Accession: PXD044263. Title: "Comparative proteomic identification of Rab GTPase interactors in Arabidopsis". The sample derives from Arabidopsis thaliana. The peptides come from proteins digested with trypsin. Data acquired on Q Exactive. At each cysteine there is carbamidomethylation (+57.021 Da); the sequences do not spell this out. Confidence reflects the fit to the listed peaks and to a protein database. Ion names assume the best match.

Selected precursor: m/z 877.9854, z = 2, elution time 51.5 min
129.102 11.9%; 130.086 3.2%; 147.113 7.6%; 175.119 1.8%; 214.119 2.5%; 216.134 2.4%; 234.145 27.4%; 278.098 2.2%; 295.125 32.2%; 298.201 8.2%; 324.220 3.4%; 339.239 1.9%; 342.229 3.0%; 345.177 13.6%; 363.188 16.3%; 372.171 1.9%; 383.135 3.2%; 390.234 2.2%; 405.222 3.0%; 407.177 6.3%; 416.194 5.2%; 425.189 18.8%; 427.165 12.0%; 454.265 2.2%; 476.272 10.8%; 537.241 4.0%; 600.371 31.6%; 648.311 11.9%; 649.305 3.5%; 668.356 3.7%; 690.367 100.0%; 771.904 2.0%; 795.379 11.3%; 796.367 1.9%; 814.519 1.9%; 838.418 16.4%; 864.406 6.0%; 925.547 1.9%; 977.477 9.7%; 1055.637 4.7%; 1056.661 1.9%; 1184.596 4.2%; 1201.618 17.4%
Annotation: y1-18 = 129.102, y1-17 = 130.086, y1 = 147.113, b2 = 214.119, y3 = 390.234, y5 = 600.371, y8-17 = 925.547, y9 = 1055.637
Candidates: {"VNSNGEVLQTIPLKDK": "90%"}
Chemical formula: C76H131N21O26
Theoretical neutral mass: 1753.9574 Da
Precursor error: -0.7 ppm
Bond coverage: 5 of 15
Measured neutral mass: 1753.956 Da
Stretches of unproven order: V1-N2, S3-V7, L8-I11, P12-L13, K14-D15